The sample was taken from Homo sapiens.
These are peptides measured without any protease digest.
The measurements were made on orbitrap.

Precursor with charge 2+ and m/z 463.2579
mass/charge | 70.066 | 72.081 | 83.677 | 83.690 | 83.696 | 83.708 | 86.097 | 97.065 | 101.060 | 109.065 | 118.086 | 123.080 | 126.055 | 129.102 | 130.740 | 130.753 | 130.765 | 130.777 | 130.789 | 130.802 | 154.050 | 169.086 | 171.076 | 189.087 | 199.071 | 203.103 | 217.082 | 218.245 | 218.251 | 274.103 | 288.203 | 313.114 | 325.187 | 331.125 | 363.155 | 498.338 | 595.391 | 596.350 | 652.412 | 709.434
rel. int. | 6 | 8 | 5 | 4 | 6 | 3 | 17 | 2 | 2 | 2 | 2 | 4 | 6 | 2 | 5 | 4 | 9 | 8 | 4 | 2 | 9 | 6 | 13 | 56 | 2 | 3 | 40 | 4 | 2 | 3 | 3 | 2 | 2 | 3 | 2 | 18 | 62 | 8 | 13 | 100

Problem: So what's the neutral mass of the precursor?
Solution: 924.501 Da, obtained as 2 × (m/z − 1.00728).

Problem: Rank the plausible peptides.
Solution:
* SEGGPPLRI, confident

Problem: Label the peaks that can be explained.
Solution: 70.066 [immonium P], 86.097 [immonium L/I], 189.087 [a_2], 199.071 [b_2-H2O], 217.082 [b_2], 274.103 [b_3], 288.203 [y_2], 313.114 [b_4-H2O], 331.125 [b_4], 498.338 [y_4], 595.391 [y_5], 652.412 [y_6], 709.434 [y_7]

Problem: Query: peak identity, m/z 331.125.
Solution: m/z 331.125 is identified as b_4, representing the first 4 residues (SEGG), charge 1+.